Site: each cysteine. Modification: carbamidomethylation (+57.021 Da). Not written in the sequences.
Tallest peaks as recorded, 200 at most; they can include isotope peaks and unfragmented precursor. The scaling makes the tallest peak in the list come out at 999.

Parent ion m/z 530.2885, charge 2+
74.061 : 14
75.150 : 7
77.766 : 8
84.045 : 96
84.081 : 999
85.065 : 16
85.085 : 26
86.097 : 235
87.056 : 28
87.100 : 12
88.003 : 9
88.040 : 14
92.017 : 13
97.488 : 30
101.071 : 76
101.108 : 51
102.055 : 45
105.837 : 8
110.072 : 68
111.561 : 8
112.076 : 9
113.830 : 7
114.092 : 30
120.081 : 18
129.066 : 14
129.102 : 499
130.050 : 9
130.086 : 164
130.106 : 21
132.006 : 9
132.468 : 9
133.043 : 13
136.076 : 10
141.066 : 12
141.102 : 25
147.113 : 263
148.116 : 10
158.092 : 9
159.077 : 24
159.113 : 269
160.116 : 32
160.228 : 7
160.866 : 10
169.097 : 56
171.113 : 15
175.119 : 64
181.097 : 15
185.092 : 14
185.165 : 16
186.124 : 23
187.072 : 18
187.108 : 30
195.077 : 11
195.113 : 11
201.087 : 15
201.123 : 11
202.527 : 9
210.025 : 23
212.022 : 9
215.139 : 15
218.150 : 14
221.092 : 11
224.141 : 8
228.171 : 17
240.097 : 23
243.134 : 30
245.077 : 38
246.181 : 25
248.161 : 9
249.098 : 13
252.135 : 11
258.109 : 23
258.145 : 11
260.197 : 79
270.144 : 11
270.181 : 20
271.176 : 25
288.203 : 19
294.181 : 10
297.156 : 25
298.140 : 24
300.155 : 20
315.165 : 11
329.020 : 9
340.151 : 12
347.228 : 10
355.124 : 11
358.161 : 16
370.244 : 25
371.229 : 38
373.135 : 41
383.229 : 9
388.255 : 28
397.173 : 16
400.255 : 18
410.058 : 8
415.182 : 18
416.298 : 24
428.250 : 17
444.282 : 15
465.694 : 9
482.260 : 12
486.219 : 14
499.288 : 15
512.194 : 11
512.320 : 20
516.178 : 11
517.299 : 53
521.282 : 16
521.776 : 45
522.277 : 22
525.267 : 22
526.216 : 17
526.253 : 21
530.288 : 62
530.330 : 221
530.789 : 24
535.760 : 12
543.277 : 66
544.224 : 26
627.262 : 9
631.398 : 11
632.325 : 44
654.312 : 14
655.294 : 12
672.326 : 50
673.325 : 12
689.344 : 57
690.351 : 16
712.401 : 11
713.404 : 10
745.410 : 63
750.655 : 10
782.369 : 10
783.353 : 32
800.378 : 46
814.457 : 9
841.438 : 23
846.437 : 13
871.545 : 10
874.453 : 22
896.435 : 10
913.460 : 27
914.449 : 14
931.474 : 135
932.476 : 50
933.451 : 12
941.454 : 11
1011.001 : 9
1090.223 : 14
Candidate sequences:
1. KGELDEQLK [99%]
Modified residues: none; Theoretical neutral mass: 1058.5608 Da; Share of listed intensity explained: 66%; Observed mass: 1058.562 Da; Order not shown by the fragments: none
Assignments: [(147.113, "y1"), (260.197, "y2"), (388.255, "y3"), (517.299, "y4"), (632.325, "y5"), (745.410, "y6"), (874.453, "y7"), (931.474, "y8"), (186.124, "b2"), (315.165, "b3"), (428.250, "b4"), (543.277, "b5"), (672.326, "b6"), (800.378, "b7"), (913.460, "b8"), (129.102, "y1-H2O"), (130.086, "y1-NH3"), (370.244, "y3-H2O"), (371.229, "y3-NH3"), (499.288, "y4-H2O"), (914.449, "y8-NH3"), (169.097, "b2-NH3"), (297.156, "b3-H2O"), (298.140, "b3-NH3"), (525.267, "b5-H2O"), (526.253, "b5-NH3"), (654.312, "b6-H2O"), (655.294, "b6-NH3"), (782.369, "b7-H2O"), (783.353, "b7-NH3"), (896.435, "b8-NH3"), (101.108, "a1"), (400.255, "a4"), (521.282, "precursor-H2O(2+)"), (521.776, "precursor-NH3(2+)"), (530.288, "precursor(2+)"), (300.155, "int. GEL"), (340.151, "int. ELD-H2O"), (355.124, "int. DEQ-H2O"), (358.161, "int. ELD"), (373.135, "int. DEQ"), (415.182, "int. GELD"), (486.219, "int. LDEQ"), (84.045, "immonium E-H2O"), (84.081, "immonium K-NH3"), (86.097, "immonium L/I"), (88.040, "immonium D"), (101.071, "immonium Q"), (102.055, "immonium E"), (85.085, "immonium K-NH3 13C"), (87.100, "immonium L/I 13C"), (130.106, "y1-H2O 13C"), (148.116, "y1 13C"), (522.277, "precursor-NH3(2+) 13C"), (530.789, "precursor(2+) 13C"), (673.325, "b6 13C"), (932.476, "y8 13C")]

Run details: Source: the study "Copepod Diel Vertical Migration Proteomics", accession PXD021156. The sample: organism: Pleuromamma xiphias; material: whole body (single copepod); setting: open ocean, subtropical Atlantic, plankton tow. Protein digestion was performed with trypsin. Mass spectrometer Q Exactive, fragmentation HCD.